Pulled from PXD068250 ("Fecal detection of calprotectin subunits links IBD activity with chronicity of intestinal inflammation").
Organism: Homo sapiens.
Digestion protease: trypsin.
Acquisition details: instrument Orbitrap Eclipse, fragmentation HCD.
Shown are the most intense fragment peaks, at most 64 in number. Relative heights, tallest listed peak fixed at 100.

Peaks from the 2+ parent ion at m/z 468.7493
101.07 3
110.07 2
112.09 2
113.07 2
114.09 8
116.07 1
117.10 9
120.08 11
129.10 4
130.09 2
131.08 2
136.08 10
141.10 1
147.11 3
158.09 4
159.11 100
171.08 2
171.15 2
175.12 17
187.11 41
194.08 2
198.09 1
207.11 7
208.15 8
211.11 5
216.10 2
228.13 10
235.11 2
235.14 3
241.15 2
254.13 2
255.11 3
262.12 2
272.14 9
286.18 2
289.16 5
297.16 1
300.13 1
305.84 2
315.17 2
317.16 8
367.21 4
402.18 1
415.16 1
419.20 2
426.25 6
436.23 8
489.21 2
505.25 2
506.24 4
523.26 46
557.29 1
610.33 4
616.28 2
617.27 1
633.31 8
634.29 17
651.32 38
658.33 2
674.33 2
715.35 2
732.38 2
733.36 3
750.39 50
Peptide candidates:
1) SVVQSFNR [secure]
Molecular formula: C40H65N13O13; Error: +1.7 ppm; Cleavages seen: 6 of 7; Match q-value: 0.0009; Specificity: one end was not made by the enzyme; Order not fixed by the main ion series: S1-V2
Matched peaks: 175.12 -> y1+; 289.16 -> y2+; 436.23 -> y3+; 523.26 -> y4+; 651.32 -> y5+; 750.39 -> y6+; 187.11 -> b2+; 286.18 -> b3+; 158.09 -> y1-NH3+; 272.14 -> y2-NH3+; 419.20 -> y3-NH3+; 505.25 -> y4-H2O+; 506.24 -> y4-NH3+; 633.31 -> y5-H2O+; 634.29 -> y5-NH3+; 317.16 -> y5-H2O++; 732.38 -> y6-H2O+; 733.36 -> y6-NH3+; 159.11 -> a2+; 198.09 -> int QS-H2O; 207.11 -> int SF-CO; 216.10 -> int QS; 228.13 -> int VQ; 235.11 -> int SF; 262.12 -> int FN; 297.16 -> int VQS-H2O; 315.17 -> int VQS; 101.07 -> imm Q; 112.09 -> imm R-NH3; 120.08 -> imm F